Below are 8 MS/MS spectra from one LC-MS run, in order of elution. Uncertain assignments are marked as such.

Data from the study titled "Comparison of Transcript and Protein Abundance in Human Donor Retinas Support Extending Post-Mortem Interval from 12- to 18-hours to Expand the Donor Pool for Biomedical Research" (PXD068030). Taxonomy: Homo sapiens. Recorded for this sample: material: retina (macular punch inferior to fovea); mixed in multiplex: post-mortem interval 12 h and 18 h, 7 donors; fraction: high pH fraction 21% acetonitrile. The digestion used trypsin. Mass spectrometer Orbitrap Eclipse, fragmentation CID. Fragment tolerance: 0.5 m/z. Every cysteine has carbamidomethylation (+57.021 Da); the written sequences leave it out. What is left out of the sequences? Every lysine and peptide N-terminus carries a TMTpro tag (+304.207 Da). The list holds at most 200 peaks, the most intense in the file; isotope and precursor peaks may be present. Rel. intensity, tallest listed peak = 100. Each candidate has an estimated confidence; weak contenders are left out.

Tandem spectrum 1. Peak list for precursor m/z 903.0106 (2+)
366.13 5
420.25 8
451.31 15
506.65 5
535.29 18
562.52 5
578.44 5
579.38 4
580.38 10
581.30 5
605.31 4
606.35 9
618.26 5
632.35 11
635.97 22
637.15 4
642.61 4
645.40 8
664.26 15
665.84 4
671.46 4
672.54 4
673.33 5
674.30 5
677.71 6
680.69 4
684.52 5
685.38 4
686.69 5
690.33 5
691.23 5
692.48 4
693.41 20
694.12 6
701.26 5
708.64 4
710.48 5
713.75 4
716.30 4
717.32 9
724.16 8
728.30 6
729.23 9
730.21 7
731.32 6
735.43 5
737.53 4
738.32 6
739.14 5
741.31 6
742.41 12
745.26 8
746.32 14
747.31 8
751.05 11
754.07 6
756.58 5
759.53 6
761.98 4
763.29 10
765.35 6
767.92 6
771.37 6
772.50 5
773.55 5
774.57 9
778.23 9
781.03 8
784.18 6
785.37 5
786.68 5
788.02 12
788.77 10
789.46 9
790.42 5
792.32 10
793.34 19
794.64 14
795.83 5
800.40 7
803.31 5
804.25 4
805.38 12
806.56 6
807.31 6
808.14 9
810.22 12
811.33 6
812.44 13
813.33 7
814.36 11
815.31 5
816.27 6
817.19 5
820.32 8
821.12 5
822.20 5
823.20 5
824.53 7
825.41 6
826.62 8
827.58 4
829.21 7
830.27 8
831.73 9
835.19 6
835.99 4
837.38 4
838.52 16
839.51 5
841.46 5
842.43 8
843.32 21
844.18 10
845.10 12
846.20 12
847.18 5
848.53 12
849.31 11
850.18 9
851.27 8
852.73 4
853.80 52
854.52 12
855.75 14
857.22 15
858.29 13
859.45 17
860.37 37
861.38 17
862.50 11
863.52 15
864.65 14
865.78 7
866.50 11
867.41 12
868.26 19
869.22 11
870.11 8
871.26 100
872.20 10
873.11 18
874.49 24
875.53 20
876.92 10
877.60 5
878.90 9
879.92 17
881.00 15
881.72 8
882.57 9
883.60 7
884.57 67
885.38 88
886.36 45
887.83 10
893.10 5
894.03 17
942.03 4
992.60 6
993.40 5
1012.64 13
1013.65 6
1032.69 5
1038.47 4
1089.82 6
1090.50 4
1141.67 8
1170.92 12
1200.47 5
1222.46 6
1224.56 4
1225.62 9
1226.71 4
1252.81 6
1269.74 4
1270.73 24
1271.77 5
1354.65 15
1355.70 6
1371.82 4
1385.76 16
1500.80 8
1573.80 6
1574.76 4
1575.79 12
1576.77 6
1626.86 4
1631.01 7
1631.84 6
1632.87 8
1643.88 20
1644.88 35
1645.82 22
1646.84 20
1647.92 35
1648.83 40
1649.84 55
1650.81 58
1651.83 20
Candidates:
1. DDEEKEK (prob. 90%)
Monoisotopic mass: 1804.0036 Da
Intensity explained: 11%
Bonds covered: 6 of 6
Measured neutral mass: 1804.007 Da
Annotation:
b1: 420.25
y1: 451.31
b2: 535.29
y2: 580.38
y5(2+): 635.97
b3: 664.26
y6(2+): 693.41
b4: 793.34
precursor-H2O(2+): 894.03
y3: 1012.64
y3 iso1: 1013.65
y4: 1141.67
b5: 1225.62
b5 iso1: 1226.71
y5-H2O: 1252.81
y5: 1270.73
y5 iso1: 1271.77
b6: 1354.65
b6 iso1: 1355.70
y6: 1385.76

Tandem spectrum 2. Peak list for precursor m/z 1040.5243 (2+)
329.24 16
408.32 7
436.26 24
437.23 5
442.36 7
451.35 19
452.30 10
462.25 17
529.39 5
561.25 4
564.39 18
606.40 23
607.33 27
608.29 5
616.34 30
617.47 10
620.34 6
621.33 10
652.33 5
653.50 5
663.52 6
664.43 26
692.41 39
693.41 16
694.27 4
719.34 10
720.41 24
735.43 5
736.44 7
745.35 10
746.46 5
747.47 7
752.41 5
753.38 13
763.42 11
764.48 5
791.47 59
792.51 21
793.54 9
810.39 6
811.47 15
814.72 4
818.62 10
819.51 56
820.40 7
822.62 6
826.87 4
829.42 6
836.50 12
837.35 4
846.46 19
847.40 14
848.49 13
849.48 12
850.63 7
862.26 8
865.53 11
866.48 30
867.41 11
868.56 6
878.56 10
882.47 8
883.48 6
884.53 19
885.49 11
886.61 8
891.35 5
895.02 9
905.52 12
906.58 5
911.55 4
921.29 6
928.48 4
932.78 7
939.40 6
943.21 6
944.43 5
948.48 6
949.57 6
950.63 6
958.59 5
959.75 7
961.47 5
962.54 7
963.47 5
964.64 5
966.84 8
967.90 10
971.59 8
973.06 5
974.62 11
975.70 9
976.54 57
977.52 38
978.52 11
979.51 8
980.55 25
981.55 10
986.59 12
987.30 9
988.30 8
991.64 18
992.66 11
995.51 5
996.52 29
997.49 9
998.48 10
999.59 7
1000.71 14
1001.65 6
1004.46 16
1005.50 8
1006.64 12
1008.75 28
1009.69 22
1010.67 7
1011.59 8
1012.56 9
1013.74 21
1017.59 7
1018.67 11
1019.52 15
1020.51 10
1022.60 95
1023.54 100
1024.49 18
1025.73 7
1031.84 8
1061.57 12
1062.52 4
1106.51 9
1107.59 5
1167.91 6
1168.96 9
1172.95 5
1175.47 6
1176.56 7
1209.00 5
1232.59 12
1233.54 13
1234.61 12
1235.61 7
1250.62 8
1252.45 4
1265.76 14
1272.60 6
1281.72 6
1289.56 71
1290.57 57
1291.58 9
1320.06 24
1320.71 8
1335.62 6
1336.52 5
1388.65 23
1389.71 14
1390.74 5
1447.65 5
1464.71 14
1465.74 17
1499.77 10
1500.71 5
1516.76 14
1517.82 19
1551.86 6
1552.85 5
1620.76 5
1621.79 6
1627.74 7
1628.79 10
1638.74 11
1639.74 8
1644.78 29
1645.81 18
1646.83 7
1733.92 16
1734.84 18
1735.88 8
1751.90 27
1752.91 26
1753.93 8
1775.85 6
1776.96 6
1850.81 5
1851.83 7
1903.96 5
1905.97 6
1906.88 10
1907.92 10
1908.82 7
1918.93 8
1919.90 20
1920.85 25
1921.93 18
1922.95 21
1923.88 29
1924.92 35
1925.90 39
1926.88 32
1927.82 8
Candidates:
1. MQQVGGNSQTESSLPGR (prob. 99%)
Monoisotopic mass: 2079.0340 Da
Intensity explained: 33%
Bonds covered: 15 of 16
Measured neutral mass: 2079.034 Da
Annotation:
y3: 329.24
a1: 408.32
b1: 436.26
b1 iso1: 437.23
y4: 442.36
y5: 529.39
b2: 564.39
y6: 616.34
y6 iso1: 617.47
a3: 664.43
b3: 692.41
b3 iso1: 693.41
y7: 745.35
y7 iso1: 746.46
a4: 763.42
b4: 791.47
b4 iso1: 792.51
y8-NH3: 829.42
y8: 846.46
b5: 848.49
b6: 905.52
b6 iso1: 906.58
y9: 974.62
a7: 991.64
b7: 1019.52
b7 iso1: 1020.51
y10: 1061.57
y10 iso1: 1062.52
b8: 1106.51
b8 iso1: 1107.59
y12: 1232.59
y13-NH3: 1272.60
y13: 1289.56
y13 iso1: 1290.57
b10: 1335.62
b10 iso1: 1336.52
y14: 1388.65
y14 iso1: 1389.71
b11-NH3: 1447.65
b11: 1464.71
y15-NH3: 1499.77
y15-NH3 iso1: 1500.71
y15: 1516.76
b12: 1551.86
b12 iso1: 1552.85
b13-H2O: 1620.76
b13-NH3: 1621.79
y16-NH3: 1627.74
b13: 1638.74
b13 iso1: 1639.74
y16: 1644.78
y16 iso1: 1645.81
b14-H2O: 1733.92
b14-NH3: 1734.84
b14-NH3 iso1: 1735.88
b14: 1751.90
b14 iso1: 1752.91
b16: 1905.97

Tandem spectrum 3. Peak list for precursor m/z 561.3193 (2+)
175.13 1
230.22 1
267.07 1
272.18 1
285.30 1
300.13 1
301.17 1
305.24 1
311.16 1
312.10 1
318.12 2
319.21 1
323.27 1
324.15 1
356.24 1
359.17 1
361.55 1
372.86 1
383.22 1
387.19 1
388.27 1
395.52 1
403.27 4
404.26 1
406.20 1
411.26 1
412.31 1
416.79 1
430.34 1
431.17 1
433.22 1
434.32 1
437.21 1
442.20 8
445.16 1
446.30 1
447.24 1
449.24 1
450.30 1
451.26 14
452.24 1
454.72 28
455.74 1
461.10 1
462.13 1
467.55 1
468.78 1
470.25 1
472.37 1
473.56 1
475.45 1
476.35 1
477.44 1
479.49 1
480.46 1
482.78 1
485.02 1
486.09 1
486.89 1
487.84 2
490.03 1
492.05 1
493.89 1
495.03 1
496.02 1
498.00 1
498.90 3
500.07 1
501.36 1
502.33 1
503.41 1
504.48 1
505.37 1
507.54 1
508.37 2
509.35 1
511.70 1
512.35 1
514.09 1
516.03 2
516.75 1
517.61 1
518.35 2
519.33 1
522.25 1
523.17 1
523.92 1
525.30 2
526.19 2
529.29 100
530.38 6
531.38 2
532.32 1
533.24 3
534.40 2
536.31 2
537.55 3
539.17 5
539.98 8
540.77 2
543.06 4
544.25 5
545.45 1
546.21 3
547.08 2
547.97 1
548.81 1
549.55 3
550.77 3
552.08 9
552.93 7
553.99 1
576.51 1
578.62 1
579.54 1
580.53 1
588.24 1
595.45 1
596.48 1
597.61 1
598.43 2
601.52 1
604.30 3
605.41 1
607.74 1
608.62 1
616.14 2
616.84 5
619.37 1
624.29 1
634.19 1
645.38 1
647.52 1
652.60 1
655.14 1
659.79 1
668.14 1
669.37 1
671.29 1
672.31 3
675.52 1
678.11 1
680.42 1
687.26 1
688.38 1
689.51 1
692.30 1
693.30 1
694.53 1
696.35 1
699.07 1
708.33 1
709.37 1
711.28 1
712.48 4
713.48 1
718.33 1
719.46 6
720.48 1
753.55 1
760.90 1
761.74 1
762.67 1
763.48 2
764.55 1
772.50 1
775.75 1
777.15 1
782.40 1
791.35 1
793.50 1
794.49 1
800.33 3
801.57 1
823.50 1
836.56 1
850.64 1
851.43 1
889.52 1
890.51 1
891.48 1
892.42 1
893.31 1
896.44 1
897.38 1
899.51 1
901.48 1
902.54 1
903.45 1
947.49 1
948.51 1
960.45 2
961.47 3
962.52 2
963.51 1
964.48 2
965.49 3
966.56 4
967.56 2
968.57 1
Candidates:
1. VTVDMPR (prob. 65%)
Measured neutral mass: 1120.624 Da
Annotation:
y3: 403.27
y3 iso1: 404.26
y4: 518.35
y4 iso1: 519.33
precursor-H2O(2+): 552.08
b3: 604.30
b3 iso1: 605.41
b4: 719.46
b4 iso1: 720.48

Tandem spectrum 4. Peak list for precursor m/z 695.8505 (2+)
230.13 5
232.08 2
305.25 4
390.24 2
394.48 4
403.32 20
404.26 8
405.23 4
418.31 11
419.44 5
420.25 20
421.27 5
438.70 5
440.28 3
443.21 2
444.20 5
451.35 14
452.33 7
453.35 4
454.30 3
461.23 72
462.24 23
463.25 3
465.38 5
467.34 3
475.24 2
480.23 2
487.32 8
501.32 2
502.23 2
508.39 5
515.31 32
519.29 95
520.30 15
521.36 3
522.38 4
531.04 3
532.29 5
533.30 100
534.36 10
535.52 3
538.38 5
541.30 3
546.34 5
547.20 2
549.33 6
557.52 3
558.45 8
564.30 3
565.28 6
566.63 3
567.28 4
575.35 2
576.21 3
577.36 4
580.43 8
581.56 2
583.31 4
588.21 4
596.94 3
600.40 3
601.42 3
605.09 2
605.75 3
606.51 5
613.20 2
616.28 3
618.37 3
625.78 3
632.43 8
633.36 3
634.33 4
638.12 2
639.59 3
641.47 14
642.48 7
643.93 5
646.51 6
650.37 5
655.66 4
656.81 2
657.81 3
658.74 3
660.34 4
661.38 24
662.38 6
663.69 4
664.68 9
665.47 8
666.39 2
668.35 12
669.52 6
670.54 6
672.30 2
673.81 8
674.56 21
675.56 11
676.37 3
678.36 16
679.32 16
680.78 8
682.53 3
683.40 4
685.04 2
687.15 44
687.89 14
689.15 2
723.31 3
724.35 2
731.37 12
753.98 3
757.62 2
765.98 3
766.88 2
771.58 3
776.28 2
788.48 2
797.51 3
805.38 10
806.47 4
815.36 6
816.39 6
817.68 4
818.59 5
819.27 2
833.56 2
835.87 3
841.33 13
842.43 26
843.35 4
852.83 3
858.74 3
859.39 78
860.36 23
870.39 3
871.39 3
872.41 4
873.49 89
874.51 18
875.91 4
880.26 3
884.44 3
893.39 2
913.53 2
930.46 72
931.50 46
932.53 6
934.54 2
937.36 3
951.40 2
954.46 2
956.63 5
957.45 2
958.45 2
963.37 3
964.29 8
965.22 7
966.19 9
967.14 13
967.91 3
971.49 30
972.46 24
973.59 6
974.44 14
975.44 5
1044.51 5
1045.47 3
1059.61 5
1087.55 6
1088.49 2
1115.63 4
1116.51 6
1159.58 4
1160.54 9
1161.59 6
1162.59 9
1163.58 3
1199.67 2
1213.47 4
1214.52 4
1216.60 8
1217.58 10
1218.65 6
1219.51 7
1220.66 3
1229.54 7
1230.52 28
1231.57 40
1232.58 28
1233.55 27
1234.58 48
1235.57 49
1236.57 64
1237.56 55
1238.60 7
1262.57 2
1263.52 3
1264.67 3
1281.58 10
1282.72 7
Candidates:
1. DTFFDNATR (prob. 90%)
Monoisotopic mass: 1389.6849 Da
Intensity explained: 18%
Bonds covered: 8 of 8
Measured neutral mass: 1389.686 Da
Annotation:
b1: 420.25
b1 iso1: 421.27
y4: 461.23
y4 iso1: 462.24
b3-H2O: 650.37
b3: 668.35
b3 iso1: 669.52
precursor-H2O(2+): 687.15
y6: 723.31
b4: 815.36
y7: 870.39
b5: 930.46
b5 iso1: 931.50
y8: 971.49
b6: 1044.51
b6 iso1: 1045.47
b7: 1115.63
b8: 1216.60

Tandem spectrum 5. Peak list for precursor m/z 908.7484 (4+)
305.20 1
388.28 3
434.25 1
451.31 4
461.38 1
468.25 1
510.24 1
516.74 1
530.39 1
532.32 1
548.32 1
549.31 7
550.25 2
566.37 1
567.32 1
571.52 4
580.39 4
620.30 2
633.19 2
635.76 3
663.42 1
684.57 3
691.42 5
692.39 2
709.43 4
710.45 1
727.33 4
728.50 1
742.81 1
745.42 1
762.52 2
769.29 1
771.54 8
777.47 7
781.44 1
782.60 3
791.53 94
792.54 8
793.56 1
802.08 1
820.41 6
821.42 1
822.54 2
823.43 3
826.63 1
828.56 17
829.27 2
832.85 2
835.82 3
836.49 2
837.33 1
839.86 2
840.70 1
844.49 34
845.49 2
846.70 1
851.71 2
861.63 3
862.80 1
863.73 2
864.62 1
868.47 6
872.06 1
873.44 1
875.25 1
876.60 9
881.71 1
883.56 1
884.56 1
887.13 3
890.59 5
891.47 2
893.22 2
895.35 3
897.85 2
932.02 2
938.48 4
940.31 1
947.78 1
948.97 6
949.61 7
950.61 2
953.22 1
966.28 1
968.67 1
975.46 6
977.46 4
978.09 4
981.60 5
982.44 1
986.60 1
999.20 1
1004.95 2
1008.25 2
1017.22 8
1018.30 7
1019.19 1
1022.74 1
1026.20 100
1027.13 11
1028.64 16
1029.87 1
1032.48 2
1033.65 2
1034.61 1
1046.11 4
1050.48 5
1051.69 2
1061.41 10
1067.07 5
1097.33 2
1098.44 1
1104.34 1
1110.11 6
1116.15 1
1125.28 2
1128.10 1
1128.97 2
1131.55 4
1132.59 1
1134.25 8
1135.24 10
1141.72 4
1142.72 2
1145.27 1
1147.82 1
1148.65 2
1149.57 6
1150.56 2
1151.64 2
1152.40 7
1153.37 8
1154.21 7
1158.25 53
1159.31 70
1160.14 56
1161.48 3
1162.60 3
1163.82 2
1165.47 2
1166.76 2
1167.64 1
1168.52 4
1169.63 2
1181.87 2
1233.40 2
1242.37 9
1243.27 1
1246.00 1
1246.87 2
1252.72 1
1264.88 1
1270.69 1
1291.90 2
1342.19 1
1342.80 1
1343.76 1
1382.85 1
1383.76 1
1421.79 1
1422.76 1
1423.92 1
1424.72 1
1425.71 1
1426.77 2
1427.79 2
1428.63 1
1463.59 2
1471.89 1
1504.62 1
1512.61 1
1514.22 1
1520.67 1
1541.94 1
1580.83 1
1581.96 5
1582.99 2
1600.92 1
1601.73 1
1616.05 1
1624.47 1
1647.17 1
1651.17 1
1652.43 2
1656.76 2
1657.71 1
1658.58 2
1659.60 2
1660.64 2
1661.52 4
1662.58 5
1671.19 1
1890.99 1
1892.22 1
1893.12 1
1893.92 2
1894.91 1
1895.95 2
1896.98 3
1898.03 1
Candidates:
1. EDAAEETVKPGPEEGTLEKEEK (prob. 99%)
Monoisotopic mass: 3630.9622 Da
Intensity explained: 38%
Bonds covered: 13 of 21
Measured neutral mass: 3630.964 Da
Annotation:
y1: 451.31
b2: 549.31
b2 iso1: 550.25
y4(2+): 571.52
y2: 580.39
b3: 620.30
y3: 709.43
y3 iso1: 710.45
y8(2+): 771.54
b9(2+): 791.53
b5: 820.41
b5 iso1: 821.42
y14(3+): 828.56
b11(2+): 868.47
y11(2+): 948.97
y12(2+): 977.46
y13-H2O(2+): 1017.22
y13(2+): 1026.20
y20(3+): 1028.64
b7-H2O: 1032.48
b7-H2O iso1: 1033.65
b14(2+): 1046.11
b7: 1050.48
b8-H2O: 1131.55
b8-H2O iso1: 1132.59
y4: 1141.72
y4 iso1: 1142.72
b8: 1149.57
b8 iso1: 1150.56
y14(2+): 1242.37
b9: 1581.96
b9 iso1: 1582.99
y11: 1896.98
y11 iso1: 1898.03

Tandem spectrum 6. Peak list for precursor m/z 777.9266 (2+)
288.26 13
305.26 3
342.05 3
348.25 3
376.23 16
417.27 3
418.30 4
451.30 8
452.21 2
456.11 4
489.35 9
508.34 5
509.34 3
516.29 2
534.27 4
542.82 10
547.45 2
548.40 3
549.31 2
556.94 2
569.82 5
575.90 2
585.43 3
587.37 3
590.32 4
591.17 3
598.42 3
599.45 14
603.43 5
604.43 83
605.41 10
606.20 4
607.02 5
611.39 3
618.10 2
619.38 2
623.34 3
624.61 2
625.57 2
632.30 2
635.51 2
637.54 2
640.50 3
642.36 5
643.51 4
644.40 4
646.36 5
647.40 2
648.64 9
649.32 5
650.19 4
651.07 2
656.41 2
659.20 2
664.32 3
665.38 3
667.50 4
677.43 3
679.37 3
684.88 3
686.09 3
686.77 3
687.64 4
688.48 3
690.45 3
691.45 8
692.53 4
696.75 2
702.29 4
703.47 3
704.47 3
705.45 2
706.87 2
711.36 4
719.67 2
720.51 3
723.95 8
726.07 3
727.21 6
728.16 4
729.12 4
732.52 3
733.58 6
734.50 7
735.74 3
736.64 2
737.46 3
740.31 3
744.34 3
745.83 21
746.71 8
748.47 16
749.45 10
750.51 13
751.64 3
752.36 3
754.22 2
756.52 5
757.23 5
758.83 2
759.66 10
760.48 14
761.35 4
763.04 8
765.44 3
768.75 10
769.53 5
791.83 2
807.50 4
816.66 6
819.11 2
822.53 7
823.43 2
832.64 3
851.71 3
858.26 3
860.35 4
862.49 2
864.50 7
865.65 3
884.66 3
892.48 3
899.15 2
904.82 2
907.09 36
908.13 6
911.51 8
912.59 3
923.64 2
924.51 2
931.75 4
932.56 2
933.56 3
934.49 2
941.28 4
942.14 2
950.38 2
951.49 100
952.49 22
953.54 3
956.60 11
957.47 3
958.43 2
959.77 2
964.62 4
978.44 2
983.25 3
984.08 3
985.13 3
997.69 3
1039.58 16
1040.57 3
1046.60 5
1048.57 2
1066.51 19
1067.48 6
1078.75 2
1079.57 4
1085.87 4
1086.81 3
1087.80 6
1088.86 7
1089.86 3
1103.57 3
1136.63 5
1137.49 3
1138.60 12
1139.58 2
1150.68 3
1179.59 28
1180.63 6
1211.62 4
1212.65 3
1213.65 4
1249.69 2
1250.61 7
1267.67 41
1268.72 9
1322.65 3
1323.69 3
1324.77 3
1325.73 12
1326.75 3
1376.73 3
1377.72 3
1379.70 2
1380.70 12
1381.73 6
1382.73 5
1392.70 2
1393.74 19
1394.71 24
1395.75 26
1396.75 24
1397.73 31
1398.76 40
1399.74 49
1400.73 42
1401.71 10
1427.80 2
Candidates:
1. ALDSGYQVELR (prob. 99%)
Monoisotopic mass: 1553.8374 Da
Intensity explained: 34%
Bonds covered: 10 of 10
Measured neutral mass: 1553.839 Da
Annotation:
y2: 288.26
a1: 348.25
b1: 376.23
y3: 417.27
b2: 489.35
y4: 516.29
b3: 604.43
b3 iso1: 605.41
b4: 691.45
b4 iso1: 692.53
b5: 748.47
precursor-H2O(2+): 768.75
y7: 864.50
y7 iso1: 865.65
b6: 911.51
b6 iso1: 912.59
y8: 951.49
y8 iso1: 952.49
b7: 1039.58
b7 iso1: 1040.57
y9: 1066.51
y9 iso1: 1067.48
b8: 1138.60
b8 iso1: 1139.58
y10: 1179.59
y10 iso1: 1180.63
b9-H2O: 1249.69
b9-NH3: 1250.61
b9: 1267.67
b9 iso1: 1268.72
b10: 1380.70
b10 iso1: 1381.73

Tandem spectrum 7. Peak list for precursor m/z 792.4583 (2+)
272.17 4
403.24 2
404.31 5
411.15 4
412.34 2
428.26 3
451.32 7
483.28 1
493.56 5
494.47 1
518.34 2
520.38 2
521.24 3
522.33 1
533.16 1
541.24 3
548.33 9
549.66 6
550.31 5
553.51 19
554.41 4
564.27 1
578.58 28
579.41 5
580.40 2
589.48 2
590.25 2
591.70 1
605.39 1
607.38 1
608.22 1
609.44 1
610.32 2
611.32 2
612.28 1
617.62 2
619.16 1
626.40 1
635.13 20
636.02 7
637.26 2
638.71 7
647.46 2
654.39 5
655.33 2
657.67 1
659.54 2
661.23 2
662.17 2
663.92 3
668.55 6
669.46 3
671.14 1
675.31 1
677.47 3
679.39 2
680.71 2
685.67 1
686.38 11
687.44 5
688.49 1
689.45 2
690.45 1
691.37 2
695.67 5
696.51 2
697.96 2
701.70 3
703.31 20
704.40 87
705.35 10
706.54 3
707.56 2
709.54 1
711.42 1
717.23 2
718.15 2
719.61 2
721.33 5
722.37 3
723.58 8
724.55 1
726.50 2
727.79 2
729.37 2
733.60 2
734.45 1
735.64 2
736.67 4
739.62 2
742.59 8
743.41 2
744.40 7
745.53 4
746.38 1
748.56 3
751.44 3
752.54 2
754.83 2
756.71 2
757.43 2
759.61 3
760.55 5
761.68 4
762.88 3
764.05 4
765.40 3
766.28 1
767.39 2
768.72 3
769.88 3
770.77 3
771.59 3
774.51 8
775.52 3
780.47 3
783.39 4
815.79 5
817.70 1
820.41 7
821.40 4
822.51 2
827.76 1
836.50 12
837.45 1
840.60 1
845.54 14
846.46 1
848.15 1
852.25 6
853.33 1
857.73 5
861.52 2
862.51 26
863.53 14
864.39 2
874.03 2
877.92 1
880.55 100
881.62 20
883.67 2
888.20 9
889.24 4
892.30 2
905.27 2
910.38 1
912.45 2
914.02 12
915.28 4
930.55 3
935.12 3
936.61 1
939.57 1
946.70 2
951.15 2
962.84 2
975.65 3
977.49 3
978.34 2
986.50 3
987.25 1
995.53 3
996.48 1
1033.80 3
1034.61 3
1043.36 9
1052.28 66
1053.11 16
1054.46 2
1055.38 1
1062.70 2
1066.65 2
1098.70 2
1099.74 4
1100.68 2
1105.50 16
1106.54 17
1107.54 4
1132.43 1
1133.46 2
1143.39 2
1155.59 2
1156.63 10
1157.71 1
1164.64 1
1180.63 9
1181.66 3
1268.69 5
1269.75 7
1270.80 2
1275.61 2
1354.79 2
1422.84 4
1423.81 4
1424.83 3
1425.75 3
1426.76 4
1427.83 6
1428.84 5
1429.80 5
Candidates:
1. VNADPELLPGVR (prob. 99%)
Monoisotopic mass: 1582.9003 Da
Intensity explained: 29%
Bonds covered: 6 of 11
Measured neutral mass: 1582.902 Da
Annotation:
b1: 404.31
y4: 428.26
b2: 518.34
b3: 589.48
y6: 654.39
y6 iso1: 655.33
b4-H2O: 686.38
b4: 704.40
b4 iso1: 705.35
y8-H2O: 862.51
y8: 880.55
y8 iso1: 881.62
b6: 930.55
y9: 995.53
y9 iso1: 996.48
b8: 1156.63
b8 iso1: 1157.71
y11: 1180.63
y11 iso1: 1181.66

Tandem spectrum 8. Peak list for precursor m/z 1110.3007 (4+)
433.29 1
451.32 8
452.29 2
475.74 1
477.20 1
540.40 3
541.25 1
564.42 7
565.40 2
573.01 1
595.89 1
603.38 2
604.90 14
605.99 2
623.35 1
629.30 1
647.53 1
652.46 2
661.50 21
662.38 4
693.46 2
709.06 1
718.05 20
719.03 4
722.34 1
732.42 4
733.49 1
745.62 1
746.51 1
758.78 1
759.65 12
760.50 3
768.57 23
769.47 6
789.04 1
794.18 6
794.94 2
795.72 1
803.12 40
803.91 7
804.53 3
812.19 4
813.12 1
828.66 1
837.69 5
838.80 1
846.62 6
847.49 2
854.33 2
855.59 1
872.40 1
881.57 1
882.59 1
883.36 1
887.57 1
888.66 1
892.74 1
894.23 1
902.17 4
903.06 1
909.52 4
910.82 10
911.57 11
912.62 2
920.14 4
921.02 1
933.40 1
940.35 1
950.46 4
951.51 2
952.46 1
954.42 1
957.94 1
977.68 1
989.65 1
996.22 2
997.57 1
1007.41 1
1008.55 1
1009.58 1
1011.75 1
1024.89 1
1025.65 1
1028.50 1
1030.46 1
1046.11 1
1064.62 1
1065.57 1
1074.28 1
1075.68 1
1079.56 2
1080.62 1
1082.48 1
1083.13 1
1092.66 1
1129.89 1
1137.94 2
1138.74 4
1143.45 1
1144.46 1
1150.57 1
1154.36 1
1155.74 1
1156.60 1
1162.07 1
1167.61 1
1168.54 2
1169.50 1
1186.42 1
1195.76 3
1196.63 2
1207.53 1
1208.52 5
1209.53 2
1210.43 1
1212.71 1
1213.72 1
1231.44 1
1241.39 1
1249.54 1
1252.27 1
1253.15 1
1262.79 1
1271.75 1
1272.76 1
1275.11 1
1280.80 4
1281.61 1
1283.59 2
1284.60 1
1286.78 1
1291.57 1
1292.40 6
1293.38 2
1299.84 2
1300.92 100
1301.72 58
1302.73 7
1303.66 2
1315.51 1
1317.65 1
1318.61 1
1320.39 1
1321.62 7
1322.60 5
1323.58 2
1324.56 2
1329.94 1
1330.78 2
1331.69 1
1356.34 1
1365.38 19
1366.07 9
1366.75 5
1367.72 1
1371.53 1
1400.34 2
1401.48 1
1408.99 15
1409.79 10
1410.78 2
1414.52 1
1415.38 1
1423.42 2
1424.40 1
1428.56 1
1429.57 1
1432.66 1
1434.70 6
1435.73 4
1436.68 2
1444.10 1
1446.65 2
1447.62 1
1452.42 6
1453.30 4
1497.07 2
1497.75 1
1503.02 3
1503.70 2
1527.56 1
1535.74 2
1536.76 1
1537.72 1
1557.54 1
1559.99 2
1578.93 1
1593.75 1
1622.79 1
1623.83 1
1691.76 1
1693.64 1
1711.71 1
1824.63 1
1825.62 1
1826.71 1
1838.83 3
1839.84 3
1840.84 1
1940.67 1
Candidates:
1. QGLEAM[+15.9949]EEILTSSEPLDPAEVGDLFYDCVDTEIK (prob. 99%)
Monoisotopic mass: 4437.1628 Da
Intensity explained: 51%
Bonds covered: 17 of 33
Measured neutral mass: 4437.174 Da
Annotation:
y1: 451.32
y1 iso1: 452.29
y2: 564.42
y2 iso1: 565.40
b3: 603.38
b8(2+): 604.90
b9(2+): 661.50
b10(2+): 718.05
b4: 732.42
b4 iso1: 733.49
b11(2+): 768.57
b5 or b12-H2O(2+): 803.12
y5: 909.52
y12(2+): 911.57
b6: 950.46
b6 iso1: 951.51
y18(2+): 1195.76
b8: 1208.52
b8 iso1: 1209.53
b21(2+): 1280.80
y20(2+): 1300.92
b9: 1321.62
b9 iso1: 1322.60
y21(2+): 1365.38
b23(2+): 1366.75
y22(2+): 1408.99
b10: 1434.70
b10 iso1: 1435.73
y23(2+): 1452.42
y24(2+): 1503.02
b11: 1535.74
b11 iso1: 1536.76
b14: 1838.83
b14 iso1: 1839.84